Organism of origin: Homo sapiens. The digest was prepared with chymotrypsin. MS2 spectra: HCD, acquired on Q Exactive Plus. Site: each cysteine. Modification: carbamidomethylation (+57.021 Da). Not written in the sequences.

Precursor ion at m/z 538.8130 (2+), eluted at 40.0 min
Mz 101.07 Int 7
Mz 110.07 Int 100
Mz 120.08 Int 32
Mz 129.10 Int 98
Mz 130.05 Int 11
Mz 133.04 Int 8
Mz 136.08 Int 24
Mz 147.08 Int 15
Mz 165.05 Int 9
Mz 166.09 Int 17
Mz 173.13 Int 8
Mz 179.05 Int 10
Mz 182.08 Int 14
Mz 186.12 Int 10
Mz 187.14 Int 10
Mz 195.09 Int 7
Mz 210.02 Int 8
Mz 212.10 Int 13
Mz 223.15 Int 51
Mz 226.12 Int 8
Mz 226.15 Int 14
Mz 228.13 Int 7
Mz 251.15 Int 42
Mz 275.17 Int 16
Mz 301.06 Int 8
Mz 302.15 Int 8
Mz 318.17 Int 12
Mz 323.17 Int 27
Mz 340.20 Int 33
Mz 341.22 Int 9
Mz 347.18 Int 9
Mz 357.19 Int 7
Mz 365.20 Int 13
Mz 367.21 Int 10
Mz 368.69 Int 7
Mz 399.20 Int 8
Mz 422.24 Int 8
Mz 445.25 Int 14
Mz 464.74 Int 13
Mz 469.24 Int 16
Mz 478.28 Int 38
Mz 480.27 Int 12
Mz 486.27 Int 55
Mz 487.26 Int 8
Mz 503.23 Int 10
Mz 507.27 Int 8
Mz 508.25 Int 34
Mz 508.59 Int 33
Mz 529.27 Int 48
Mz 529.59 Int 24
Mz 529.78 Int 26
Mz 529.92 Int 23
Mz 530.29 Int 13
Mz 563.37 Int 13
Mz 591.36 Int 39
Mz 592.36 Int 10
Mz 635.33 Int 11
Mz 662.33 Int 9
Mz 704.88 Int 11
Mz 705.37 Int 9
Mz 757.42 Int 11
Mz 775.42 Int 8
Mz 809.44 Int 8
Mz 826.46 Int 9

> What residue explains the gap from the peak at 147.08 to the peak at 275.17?
Here the gap is 128.09, a match for lysine (K) with its residue mass of 128.09.

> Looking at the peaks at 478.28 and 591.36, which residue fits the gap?
Difference 113.08, in line with leucine or isoleucine (L/I) (residue mass 113.08).

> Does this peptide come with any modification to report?
No, there is none to report.

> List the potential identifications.
  HINLIPNKQ: 99%

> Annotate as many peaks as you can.
110.07 is imm H, 486.27 is y4, 223.15 is a2, 251.15 is b2, 591.36 is b5, 478.28 is b4, 340.20 is int. PNK, 469.24 is y4-NH3, 275.17 is y2, 147.08 is y1, 130.05 is y1-NH3, 347.18 is b3-H2O, 341.22 is int. INL, 101.07 is imm Q

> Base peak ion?
m/z 110.07 is due to imm H, that is, the immonium ion of histidine.